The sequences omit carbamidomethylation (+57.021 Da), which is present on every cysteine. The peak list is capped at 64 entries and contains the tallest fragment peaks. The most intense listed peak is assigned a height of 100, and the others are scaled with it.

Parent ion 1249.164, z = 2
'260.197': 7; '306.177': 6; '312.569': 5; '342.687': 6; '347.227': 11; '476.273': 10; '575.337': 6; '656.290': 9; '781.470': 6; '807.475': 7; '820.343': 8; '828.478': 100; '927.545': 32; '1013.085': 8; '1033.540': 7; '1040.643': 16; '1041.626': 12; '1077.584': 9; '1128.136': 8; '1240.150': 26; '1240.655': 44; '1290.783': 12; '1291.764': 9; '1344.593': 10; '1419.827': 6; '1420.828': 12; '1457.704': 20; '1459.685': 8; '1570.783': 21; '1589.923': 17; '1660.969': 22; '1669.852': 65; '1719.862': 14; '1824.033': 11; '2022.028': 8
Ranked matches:
  ENTESLYAGLEHIIVPGVVESLK, probability 99%
Modified residues: none; Calculated monoisotopic mass: 2496.3112 Da; Intensity explained: 80%; Order not fixed by the main ion series: E1-L6, G9-L10, P16-V18, L22-K23
Ion assignments: y2 = 260.20, y3 = 347.23, y4 = 476.27, y5 = 575.34, y8 = 828.48, y9 = 927.55, y10 = 1040.64, y12 = 1290.78, y13 = 1419.83, y15 = 1589.92, y16 = 1660.97, y17 = 1824.03, b12 = 1344.59, b13 = 1457.70, b14 = 1570.78, b15 = 1669.85, b19 = 2022.03, b6-H2O = 656.29, b7-NH3 = 820.34, prec-H2O^2 = 1240.15, prec-NH3^2 = 1240.66

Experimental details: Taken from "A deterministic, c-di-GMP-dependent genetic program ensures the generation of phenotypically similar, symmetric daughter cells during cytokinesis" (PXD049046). The biological source of the sample is Myxococcus xanthus. Sample details: material: cells; treatment: biotin 100 µM and cephalexin 35 µg/ml; time: 4 h; medium: 1% CTT liquid medium; extract: streptavidin enrichment of biotinylated proteins, on-bead tryptic digest. The proteins had been digested by trypsin. Instrument: Orbitrap Exploris 480; fragmentation: HCD.